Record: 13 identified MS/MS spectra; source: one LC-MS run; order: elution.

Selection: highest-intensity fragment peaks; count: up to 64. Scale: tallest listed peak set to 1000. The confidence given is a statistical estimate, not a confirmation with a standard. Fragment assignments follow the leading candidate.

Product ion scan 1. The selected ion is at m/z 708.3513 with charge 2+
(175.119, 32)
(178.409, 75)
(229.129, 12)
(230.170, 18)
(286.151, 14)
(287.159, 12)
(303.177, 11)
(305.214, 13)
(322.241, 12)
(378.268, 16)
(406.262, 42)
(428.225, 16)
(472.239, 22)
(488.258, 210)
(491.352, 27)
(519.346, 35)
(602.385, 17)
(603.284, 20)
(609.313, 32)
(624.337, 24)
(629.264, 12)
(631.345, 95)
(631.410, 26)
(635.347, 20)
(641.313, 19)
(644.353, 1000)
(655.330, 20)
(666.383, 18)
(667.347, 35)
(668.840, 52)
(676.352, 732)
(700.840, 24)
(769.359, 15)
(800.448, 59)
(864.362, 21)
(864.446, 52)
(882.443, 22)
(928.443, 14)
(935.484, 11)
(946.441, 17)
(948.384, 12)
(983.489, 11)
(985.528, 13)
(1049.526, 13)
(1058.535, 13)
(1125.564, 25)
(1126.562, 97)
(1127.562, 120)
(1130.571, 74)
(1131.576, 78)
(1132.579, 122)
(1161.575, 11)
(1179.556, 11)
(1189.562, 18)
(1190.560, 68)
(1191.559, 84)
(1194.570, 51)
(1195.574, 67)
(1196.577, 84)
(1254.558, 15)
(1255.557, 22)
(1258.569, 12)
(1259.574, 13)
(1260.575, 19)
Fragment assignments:
y1+	175.12
y2-NH3+	286.15
y2+	303.18
tag ion	305.21
a1+	378.27
b1+	406.26
y4+	488.26
a2+	491.35
b2+	519.35
b3-CH4SO+	602.39
y5+	603.28
b3+	666.38
prec-CH4SO++	676.35
b5-CH4SO+	864.45
b5+	928.44
b6-CH4SO+	935.48
y8-CH4SO+	946.44
b7-CH4SO+	1049.53
Putative peptide: (tmtpro)-TLM(ox)M(ox)DANQR
Est. probability: 0.90
Cleavages seen: 7 of 8; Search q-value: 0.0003

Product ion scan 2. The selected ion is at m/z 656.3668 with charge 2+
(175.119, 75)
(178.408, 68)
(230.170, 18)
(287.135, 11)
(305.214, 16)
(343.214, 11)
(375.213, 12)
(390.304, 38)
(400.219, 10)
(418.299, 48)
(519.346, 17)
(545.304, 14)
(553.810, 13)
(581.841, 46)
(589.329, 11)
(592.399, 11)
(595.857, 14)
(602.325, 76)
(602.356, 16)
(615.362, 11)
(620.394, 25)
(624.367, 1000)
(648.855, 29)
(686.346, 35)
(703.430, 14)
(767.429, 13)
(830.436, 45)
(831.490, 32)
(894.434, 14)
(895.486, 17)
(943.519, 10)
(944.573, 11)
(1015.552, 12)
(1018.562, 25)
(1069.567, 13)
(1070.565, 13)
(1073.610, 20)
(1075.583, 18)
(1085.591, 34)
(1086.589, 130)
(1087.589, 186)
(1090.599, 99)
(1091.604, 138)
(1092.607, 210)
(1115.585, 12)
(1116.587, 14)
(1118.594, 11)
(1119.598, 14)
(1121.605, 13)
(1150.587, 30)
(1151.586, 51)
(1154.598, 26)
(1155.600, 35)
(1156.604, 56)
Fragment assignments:
y1+	175.12
y2-NH3+	287.14
tag ion	305.21
a1+	390.30
y3-NH3+	400.22
b1+	418.30
b2+	519.35
y4+	545.30
a3+	592.40
b3+	620.39
prec-CH4SO++	624.37
b4-CH4SO+	703.43
b4+	767.43
y7-CH4SO+	830.44
b5-CH4SO+	831.49
y7+	894.43
b5+	895.49
b6-CH4SO+	944.57
b7-CH4SO+	1073.61
b7-H2O+	1119.60
Putative peptide: (tmtpro)-ITTM(ox)QLER
Est. probability: 0.90
Cleavages seen: 6 of 7; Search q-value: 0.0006

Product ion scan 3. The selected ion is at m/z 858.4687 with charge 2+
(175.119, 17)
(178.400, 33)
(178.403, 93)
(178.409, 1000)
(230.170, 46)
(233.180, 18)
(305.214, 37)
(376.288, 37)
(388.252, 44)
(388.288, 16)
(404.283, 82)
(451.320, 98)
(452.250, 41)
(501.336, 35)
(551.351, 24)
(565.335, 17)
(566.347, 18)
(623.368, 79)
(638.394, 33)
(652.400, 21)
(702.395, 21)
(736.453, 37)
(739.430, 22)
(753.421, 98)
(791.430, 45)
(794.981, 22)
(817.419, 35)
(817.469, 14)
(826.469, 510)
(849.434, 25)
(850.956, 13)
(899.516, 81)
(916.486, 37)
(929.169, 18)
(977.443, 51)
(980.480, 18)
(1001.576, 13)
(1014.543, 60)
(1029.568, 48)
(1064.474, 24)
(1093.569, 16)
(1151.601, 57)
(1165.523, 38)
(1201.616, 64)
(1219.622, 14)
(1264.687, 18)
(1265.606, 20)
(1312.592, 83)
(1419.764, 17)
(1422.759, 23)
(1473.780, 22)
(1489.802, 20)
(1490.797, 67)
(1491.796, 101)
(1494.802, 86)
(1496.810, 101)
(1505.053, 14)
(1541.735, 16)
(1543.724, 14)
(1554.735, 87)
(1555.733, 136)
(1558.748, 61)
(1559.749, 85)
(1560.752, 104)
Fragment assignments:
tag ion	305.21
y1+	451.32
b1+	452.25
b2-CH4SO+	501.34
b2+	565.34
y2+	566.35
y3+	623.37
b3-CH4SO+	638.39
b3+	702.40
y4+	736.45
b4-CH4SO+	753.42
b4+	817.42
prec-CH4SO++	826.47
y5+	899.52
b5-CH4SO+	916.49
b5+	980.48
y6+	1014.54
b6-CH4SO+	1029.57
b6+	1093.57
y7+	1151.60
b8-CH4SO+	1201.62
y8+	1264.69
b8+	1265.61
Putative peptide: (tmtpro)-M(ox)LHDYIGDK(tmtpro)
Est. probability: 0.90
Cleavages seen: 8 of 8; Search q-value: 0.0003

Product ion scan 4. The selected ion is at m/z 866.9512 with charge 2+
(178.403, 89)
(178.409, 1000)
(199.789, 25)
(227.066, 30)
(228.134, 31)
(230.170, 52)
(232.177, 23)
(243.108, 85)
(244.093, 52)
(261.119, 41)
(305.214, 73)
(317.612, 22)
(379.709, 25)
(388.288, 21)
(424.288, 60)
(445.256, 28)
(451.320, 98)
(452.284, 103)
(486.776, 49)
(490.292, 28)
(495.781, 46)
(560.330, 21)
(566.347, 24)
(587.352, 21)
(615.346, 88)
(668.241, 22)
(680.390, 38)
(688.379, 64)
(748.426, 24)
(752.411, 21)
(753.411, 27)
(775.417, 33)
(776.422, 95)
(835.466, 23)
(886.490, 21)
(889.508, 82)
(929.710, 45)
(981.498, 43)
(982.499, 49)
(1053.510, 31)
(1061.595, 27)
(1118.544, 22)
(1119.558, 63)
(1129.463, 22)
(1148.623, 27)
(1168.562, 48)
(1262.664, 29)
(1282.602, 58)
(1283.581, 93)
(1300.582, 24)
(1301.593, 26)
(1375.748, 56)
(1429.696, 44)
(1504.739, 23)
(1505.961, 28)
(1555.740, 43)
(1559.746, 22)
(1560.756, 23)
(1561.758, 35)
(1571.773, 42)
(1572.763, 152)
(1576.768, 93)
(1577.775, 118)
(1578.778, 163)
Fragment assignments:
tag ion	305.21
a1+	424.29
y1+	451.32
b1+	452.28
y2+	566.35
a2+	587.35
b2+	615.35
y3+	680.39
b3+	752.41
y5+	981.50
y5+ isotope	982.50
b5+	1053.51
y6+	1118.54
Putative peptide: (tmtpro)-FYHDWNDK(tmtpro)
Est. probability: 0.99
Cleavages seen: 6 of 7; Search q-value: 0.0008

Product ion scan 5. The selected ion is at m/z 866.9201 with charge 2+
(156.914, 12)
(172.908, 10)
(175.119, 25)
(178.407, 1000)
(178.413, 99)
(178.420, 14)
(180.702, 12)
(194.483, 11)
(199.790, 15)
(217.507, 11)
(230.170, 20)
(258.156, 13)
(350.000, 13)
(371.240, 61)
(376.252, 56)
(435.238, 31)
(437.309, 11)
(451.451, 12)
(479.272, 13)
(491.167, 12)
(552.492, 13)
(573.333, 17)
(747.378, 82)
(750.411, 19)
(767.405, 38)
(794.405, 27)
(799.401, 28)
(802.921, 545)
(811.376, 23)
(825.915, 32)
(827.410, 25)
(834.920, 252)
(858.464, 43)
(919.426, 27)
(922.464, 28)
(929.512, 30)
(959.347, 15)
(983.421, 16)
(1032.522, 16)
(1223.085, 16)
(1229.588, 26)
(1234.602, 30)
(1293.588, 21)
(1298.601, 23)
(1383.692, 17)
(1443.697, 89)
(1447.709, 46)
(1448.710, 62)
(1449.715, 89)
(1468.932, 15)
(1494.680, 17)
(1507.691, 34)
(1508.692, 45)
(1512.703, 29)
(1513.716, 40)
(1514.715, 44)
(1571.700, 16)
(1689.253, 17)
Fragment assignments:
y1+	175.12
y2-CH4SO+	258.16
y3-CH4SO+	371.24
b1+	376.25
y3+	435.24
b3-CH4SO+	573.33
y6-CH4SO+	747.38
b4+	750.41
y6+	811.38
prec-CH4SO++	834.92
b6-CH4SO+	858.46
y8-CH4SO+	919.43
b6+	922.46
y8+	983.42
b9-CH4SO+	1234.60
y11-CH4SO+	1293.59
b9+	1298.60
Putative peptide: (tmtpro)-AM(ox)NLGDFNDIM(ox)R
Est. probability: 0.90
Cleavages seen: 5 of 11; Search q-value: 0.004

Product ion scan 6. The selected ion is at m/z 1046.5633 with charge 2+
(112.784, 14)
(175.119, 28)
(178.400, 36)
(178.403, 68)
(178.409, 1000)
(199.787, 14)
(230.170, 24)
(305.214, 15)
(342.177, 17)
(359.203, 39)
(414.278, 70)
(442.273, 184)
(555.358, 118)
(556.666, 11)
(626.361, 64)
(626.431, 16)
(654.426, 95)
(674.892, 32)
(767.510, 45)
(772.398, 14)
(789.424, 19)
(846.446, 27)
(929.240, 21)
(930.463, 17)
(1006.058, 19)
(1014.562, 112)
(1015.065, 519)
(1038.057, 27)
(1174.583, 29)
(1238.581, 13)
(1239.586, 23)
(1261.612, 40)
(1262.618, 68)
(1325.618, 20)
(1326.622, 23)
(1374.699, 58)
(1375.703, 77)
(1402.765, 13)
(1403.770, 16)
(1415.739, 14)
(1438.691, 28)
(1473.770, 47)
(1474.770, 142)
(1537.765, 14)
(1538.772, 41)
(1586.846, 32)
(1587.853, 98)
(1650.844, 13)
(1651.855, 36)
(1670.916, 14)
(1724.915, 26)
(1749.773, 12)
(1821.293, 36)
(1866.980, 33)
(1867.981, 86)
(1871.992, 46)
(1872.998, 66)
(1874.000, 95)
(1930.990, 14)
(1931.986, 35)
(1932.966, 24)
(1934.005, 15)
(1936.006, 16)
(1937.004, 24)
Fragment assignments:
y1+	175.12
tag ion	305.21
y3-NH3+	342.18
y3+	359.20
a1+	414.28
b1+	442.27
b2+	555.36
y6+	626.36
a3+	626.43
b3+	654.43
b4+	767.51
y7-NH3+	772.40
y7+	789.42
prec-CH4SO++	1014.56
prec-NH3++	1038.06
y12-CH4SO+	1174.58
y12+	1238.58
y13-CH4SO+	1261.61
y13+	1325.62
y13+ isotope	1326.62
y14-CH4SO+	1374.70
y14-CH4SO+ isotope	1375.70
b11-CH4SO+	1402.77
b11-CH4SO+ isotope	1403.77
y14+	1438.69
y15-CH4SO+	1473.77
y15+	1537.77
y16-CH4SO+	1586.85
y16+	1650.84
Putative peptide: (tmtpro)-HIVLSGGSTM(ox)YPGLPSR
Est. probability: 0.99
Cleavages seen: 9 of 16; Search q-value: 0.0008

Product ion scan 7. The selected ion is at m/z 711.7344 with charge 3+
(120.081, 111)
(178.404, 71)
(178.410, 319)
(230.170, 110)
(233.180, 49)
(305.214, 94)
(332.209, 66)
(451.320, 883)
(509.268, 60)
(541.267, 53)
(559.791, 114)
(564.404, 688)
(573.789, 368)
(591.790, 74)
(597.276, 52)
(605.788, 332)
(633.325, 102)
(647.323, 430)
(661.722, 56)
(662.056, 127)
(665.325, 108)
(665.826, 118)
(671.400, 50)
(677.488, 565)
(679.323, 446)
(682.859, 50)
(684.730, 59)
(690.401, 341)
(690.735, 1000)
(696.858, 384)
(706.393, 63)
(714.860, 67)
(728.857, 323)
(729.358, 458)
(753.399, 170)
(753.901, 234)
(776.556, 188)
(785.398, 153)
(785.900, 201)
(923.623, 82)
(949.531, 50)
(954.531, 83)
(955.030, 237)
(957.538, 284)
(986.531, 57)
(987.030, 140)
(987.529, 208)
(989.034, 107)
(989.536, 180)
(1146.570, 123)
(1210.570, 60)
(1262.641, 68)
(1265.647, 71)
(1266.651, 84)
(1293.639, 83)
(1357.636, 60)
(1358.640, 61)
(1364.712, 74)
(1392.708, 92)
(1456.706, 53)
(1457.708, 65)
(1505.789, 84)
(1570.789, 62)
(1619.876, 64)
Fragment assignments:
imm. F	120.08
tag ion	305.21
y1+	451.32
b6++	541.27
y2+	564.40
b7-NH3++	597.28
b7++	605.79
y3+	677.49
b8++	679.32
prec-CH4SO+++	690.40
b9++	728.86
b9++ isotope	729.36
y4+	776.56
b10++	785.40
b10++ isotope	785.90
y5+	923.62
b7-CH4SO+	1146.57
b7+	1210.57
b8-CH4SO+	1293.64
b8+	1357.64
b8+ isotope	1358.64
b9-CH4SO+	1392.71
b9+	1456.71
b9+ isotope	1457.71
b10-CH4SO+	1505.79
Putative peptide: (tmtpro)-RTEM(ox)ENEFVLIK(tmtpro)
Est. probability: 0.99
Cleavages seen: 6 of 11; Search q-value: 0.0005

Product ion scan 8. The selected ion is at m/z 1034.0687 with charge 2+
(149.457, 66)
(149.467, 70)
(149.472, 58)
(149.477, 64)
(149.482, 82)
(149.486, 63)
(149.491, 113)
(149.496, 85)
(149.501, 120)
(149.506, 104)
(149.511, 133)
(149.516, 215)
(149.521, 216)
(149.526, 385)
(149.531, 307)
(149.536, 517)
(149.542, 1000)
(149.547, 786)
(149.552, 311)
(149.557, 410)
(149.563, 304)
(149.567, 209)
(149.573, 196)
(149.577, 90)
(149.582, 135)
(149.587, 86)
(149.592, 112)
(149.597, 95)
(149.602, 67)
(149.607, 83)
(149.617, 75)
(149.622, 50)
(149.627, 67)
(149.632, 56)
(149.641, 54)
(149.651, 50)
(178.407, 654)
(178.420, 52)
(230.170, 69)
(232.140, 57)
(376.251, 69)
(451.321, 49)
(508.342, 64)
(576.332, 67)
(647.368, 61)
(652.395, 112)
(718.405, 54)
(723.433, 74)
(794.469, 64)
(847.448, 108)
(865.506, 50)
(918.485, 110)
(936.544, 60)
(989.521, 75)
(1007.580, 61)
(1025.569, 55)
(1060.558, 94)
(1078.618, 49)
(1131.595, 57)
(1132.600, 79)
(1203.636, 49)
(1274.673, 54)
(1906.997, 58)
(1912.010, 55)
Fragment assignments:
b1+	376.25
y1+	451.32
y2+	508.34
b3+	576.33
b4+	647.37
y4+	652.40
b5+	718.41
y5+	723.43
y6+	794.47
b6+	847.45
y7+	865.51
b7+	918.49
y8+	936.54
b8+	989.52
y9+	1007.58
b9+	1060.56
y10+	1078.62
b10+	1131.60
b10+ isotope	1132.60
Putative peptide: (tmtpro)-AAEAAEAAAAAAAAGSGK(tmtpro)
Est. probability: 0.90
Cleavages seen: 15 of 17; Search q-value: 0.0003

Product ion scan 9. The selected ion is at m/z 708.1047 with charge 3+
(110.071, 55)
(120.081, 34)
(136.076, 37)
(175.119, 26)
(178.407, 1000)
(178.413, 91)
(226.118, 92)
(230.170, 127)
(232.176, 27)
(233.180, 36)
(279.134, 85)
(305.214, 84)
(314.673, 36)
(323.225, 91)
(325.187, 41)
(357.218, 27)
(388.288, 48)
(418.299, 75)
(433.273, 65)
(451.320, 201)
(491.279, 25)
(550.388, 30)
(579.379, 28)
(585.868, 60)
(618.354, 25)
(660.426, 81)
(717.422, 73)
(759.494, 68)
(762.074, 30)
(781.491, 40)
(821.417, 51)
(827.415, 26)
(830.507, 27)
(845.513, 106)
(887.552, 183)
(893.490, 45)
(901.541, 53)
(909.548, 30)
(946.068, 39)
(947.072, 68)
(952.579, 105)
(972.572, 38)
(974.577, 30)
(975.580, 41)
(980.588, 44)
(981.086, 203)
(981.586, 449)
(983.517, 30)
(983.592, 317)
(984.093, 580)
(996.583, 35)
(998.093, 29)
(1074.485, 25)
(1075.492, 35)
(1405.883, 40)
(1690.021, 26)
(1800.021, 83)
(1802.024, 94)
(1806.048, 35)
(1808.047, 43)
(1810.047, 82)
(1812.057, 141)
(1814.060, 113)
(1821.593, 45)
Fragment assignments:
imm. Y	136.08
tag ion	305.21
b1+	433.27
y1+	451.32
y2+	579.38
b8++	585.87
b3+	618.35
b4+	717.42
y11++	781.49
b5+	830.51
y12++	845.51
b6+	901.54
y5+	952.58
y9+	1405.88
y12+	1690.02
Putative peptide: (tmtpro)-QQGVLALRPYLQK(tmtpro)
Est. probability: 0.90
Cleavages seen: 9 of 12; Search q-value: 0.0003

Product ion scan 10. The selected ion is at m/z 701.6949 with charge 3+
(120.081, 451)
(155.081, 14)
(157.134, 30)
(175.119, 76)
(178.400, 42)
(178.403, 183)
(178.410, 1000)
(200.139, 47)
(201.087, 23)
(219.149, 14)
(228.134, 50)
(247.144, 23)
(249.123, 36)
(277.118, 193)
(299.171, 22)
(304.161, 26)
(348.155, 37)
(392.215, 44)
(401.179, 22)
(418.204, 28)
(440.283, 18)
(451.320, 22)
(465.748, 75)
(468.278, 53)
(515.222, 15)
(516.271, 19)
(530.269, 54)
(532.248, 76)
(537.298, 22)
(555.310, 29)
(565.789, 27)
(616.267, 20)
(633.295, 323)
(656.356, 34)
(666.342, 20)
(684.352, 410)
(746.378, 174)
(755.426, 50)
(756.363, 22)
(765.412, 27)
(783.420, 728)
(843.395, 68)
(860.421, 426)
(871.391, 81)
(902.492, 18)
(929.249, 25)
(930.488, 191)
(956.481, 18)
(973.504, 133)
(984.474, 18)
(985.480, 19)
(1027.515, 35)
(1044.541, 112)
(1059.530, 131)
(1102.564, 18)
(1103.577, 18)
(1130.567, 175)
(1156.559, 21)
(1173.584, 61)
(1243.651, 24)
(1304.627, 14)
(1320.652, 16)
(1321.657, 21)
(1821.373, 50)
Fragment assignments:
imm. F	120.08
y1+	175.12
internal IN-CO	200.14
internal EA	201.09
internal VF-CO	219.15
internal IN	228.13
internal VF	247.14
internal FE-CO	249.12
internal FE	277.12
internal AIN	299.17
y2+	304.16
internal FEA	348.16
y3-NH3+	401.18
y3+	418.20
a1+	440.28
b1+	468.28
y4-NH3+	515.22
y4+	532.25
b2-H2O+	537.30
b2+	555.31
y5-NH3+	616.27
y5+	633.30
a3+	656.36
b3-H2O+	666.34
b3+	684.35
y6+	746.38
a4+	755.43
b4-H2O+	765.41
b4+	783.42
y7-NH3+	843.40
y7+	860.42
a5+	902.49
b5+	930.49
y8-NH3+	956.48
y8+	973.50
y9-NH3+	1027.52
y9+	1044.54
b6+	1059.53
b7+	1130.57
y10-NH3+	1156.56
y10+	1173.58
b8+	1243.65
y11+	1320.65
y11+ isotope	1321.66
Putative peptide: (tmtpro)-YSEVFEAINITNNER
Est. probability: 0.99
Cleavages seen: 14 of 14; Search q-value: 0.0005

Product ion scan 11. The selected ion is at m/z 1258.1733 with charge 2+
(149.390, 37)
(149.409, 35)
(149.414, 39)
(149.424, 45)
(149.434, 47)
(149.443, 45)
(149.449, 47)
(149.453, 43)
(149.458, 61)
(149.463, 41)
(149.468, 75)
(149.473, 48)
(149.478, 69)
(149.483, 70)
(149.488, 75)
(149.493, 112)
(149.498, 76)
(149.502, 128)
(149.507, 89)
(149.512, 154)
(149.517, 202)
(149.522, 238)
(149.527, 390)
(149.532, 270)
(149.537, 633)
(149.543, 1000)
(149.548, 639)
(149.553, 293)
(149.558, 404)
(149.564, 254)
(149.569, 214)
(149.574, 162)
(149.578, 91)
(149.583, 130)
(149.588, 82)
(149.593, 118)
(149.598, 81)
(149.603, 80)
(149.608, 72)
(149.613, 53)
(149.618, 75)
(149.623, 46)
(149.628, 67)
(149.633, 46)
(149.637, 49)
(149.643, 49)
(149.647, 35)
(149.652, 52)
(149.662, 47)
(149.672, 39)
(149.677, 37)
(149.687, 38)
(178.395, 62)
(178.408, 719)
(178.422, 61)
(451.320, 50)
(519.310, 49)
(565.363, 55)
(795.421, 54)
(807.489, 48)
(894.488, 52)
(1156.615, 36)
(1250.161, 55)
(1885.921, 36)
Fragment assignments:
y1+	451.32
b2+	519.31
y2+	565.36
b4+	795.42
y4+	807.49
b5+	894.49
y7+	1156.62
Putative peptide: (tmtpro)-VDEFVTHNLSFDEINK(tmtpro)
Est. probability: 0.90
Cleavages seen: 7 of 15; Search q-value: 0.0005

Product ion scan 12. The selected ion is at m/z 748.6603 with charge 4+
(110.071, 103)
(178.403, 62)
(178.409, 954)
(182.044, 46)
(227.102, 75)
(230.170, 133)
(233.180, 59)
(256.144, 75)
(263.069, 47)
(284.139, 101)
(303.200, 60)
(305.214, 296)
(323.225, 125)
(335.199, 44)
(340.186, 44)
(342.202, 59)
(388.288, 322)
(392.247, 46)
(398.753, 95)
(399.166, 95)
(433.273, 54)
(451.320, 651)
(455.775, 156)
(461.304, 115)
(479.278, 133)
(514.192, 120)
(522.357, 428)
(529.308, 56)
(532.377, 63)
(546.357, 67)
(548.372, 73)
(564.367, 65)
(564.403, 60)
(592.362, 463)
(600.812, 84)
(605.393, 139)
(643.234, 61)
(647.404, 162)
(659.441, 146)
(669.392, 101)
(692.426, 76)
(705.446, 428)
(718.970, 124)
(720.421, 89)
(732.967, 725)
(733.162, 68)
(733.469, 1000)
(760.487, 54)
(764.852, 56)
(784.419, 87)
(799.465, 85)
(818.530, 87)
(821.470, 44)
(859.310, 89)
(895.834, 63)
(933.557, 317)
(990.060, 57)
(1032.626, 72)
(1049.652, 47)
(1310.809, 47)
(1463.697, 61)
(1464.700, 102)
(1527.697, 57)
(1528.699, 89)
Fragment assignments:
y3-CH4SO++	303.20
tag ion	305.21
y3++	335.20
internal LLD	342.20
b1+	392.25
internal PWD	399.17
y1+	451.32
b2+	479.28
internal PWDD	514.19
y2+	522.36
a3+	564.37
b3+	592.36
y3-CH4SO+	605.39
internal PWDDE	643.23
internal DVK(tmtpro)	647.40
y3+	669.39
b4+	705.45
y4-CH4SO+	720.42
b8++	732.97
b8++ isotope	733.47
internal LDVK(tmtpro)	760.49
y4+	784.42
b5+	818.53
y5-CH4SO+	821.47
b6+	933.56
b7+	1032.63
y10-CH4SO+	1463.70
y10-CH4SO+ isotope	1464.70
y10+	1527.70
y10+ isotope	1528.70
Putative peptide: (tmtpro)-SSILLDVK(tmtpro)PWDDETDM(ox)AK(tmtpro)
Est. probability: 0.99
Cleavages seen: 12 of 17; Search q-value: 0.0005

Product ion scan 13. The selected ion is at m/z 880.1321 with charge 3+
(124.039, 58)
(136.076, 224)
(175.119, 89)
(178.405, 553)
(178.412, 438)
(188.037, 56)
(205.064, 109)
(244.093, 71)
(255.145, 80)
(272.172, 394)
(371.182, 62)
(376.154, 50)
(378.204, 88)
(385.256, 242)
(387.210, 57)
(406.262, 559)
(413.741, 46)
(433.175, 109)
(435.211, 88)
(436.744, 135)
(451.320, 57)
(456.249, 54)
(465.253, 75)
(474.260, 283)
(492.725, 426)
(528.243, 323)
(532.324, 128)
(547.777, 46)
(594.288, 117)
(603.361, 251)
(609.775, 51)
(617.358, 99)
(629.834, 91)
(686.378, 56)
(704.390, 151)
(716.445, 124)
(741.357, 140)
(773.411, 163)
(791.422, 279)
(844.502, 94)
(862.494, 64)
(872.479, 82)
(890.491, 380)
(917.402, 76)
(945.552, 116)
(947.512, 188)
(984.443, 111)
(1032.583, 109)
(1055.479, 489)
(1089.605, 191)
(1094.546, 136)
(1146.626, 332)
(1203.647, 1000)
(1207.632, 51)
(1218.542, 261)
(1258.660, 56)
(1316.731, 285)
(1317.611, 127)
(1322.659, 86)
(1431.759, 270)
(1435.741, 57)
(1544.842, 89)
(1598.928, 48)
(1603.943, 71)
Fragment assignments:
y1+	175.12
internal GM(ox)	205.06
y2-NH3+	255.15
y2+	272.17
internal M(ox)LD	376.15
y3+	385.26
b1+	406.26
internal GM(ox)LD	433.18
y4+	532.32
y5+	603.36
b4+	617.36
b5-H2O+	686.38
b5+	704.39
y6+	716.45
b6-H2O+	773.41
b6+	791.42
y7+	844.50
a7+	862.49
b7-H2O+	872.48
b7+	890.49
y8+	945.55
b8+	947.51
y9+	1032.58
y10+	1089.61
b9+	1094.55
y11+	1146.63
y12+	1203.65
b10+	1207.63
b11-CH4SO+	1258.66
y13+	1316.73
b11+	1322.66
y14+	1431.76
b12+	1435.74
y15+	1544.84
Putative peptide: (tmtpro)-TPGGSSVGM(ox)LDLGGGSTQIAFLPR
Est. probability: 0.99
Cleavages seen: 21 of 23; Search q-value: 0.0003

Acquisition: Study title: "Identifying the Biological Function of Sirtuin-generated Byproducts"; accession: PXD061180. Organism(s): Homo sapiens. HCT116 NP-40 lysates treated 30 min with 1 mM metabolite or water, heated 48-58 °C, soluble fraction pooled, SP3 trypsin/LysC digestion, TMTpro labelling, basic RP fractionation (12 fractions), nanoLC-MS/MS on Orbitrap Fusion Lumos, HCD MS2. The proteins had been digested by trypsin. Spectra were acquired by HCD fragmentation; the instrument was Orbitrap Fusion Lumos.